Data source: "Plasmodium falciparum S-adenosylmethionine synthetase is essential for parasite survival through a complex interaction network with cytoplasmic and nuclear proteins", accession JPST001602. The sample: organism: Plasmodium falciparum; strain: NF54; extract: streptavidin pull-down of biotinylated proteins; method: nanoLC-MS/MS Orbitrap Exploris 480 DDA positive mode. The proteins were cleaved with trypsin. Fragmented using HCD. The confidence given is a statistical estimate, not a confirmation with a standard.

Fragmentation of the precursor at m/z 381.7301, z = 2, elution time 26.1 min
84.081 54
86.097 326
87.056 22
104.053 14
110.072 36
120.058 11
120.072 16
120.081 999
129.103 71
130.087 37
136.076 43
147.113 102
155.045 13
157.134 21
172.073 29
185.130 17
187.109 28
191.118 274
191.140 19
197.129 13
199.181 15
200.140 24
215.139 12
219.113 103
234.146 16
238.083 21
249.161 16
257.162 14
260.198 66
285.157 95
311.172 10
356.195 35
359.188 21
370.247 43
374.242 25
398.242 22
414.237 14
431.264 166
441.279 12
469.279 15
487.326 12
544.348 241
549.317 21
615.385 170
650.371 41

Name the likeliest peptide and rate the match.
FAIGNIK 99%

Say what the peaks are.
147.113,y_1
260.198,y_2
374.242,y_3
431.264,y_4
544.348,y_5
615.385,y_6
219.113,b_2
129.103,y_1-H2O
130.087,y_1-NH3
414.237,y_4-NH3
191.118,a_2
157.134,int. AI-CO
172.073,int. GN
185.130,int. AI
285.157,int. IGN
356.195,int. AIGN
398.242,int. IGNI
84.081,K-NH3 immonium
86.097,L/I immonium
87.056,N immonium
120.081,F immonium